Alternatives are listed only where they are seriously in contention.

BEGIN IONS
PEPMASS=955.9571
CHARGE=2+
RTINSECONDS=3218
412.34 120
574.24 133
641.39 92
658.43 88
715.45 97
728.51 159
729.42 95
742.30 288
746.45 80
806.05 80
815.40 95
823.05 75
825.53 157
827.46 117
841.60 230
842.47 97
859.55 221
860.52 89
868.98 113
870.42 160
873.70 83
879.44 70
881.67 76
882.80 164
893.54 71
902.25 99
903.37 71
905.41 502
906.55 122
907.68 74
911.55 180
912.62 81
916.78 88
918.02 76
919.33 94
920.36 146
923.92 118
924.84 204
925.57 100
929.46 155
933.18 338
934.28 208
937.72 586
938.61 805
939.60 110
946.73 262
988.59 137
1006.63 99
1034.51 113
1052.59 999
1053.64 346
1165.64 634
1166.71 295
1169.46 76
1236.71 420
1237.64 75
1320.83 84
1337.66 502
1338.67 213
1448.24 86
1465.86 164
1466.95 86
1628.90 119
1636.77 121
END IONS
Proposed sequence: GPQYQTAIFYTNDHQK [high]
PTMs: none | Elemental formula: C86H123N23O27 | Calculated mass: 1909.8959 Da | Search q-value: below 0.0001 | Protein: Peptide methionine sulfoxide reductase MsrA 1 (msrA1, P0A081) | Protein positions: 92-107 | Taxon: Staphylococcus aureus | Neutral mass: 1909.900 Da | Order not fixed by the main ion series: G1-Q3, N12-D13, Q15-K16
Ion assignments:
  1052.59 y(8)
  1165.64 y(9)
  905.41 y(7)
  1337.66 y(11)
  1236.71 y(10)
  1053.64 y(8) isotope
  1166.71 y(9) isotope
  742.30 y(6)
  841.60 b(8)-H2O
  859.55 b(8)
  1338.67 y(11) isotope
  1465.86 y(12)
  728.51 b(7)-H2O
  988.59 b(9)-H2O
  574.24 b(5)
  906.55 y(7) isotope
  1636.77 b(14)
  412.34 y(3)
  1628.90 y(13)
  1034.51 y(8)-H2O
  1006.63 b(9)
  641.39 y(5)
  860.52 b(8) isotope
  658.43 b(6)-NH3
  1466.95 y(12) isotope
  746.45 b(7)
  806.05 y(13)-H2O 2+
  1169.46 b(10)
  1237.64 y(10) isotope

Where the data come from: This one is from Staphylococcus aureus subsp. aureus str. Newman. Sample details: strain: Newman; material: cells; medium: chemically defined medium without methionine; treatment: methionine addition after methionine deprivation; dose: 10 mM methionine; time: 60 min after methionine addition; method: Orbitrap Elite, label-free. Proteins were subjected to digestion with trypsin. Fragmentation = CID. Fragment m/z values are accurate only to about 0.5.